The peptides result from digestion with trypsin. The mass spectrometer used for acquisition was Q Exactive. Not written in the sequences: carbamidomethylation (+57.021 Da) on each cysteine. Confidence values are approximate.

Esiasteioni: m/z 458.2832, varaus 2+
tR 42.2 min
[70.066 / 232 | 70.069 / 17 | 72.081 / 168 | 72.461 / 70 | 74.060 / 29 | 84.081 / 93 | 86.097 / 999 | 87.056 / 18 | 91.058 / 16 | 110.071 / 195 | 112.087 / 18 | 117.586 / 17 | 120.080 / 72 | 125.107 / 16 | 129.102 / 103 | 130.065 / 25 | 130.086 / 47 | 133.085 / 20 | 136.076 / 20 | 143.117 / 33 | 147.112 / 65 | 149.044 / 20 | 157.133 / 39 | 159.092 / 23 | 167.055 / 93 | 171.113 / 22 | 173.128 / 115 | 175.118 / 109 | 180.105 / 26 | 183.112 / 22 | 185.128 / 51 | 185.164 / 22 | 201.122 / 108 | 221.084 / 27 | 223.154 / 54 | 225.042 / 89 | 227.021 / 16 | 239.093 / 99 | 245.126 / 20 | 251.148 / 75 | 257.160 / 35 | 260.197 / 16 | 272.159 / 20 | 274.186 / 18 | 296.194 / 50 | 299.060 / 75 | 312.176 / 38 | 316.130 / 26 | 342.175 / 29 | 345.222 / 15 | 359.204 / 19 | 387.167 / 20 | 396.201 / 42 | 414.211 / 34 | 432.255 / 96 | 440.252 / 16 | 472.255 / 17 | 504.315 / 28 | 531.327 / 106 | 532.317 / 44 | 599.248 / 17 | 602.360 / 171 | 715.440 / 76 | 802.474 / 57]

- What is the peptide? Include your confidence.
  LSLAVSAVR
Assignment confidence: 99%

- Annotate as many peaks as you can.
  86.097: imm(L/I); 602.360: y6; 72.081: imm(V); 173.128: a2; 175.118: y1; 201.122: b2; 531.327: y5; 432.255: y4; 715.440: y7; 802.474: y8; 185.128: internal-LA; 296.194: b3-H2O; 157.133: internal-LA-CO; 257.160: y2-NH3; 143.117: internal-AV-CO; 171.113: internal-AV; 183.112: b2-H2O; 272.159: internal-SLA; 112.087: imm(R-NH3); 274.186: y2; 345.222: y3

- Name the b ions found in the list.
  b2.

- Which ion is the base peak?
  At m/z 86.097: imm(L/I), corresponding to the immonium ion of leucine or isoleucine.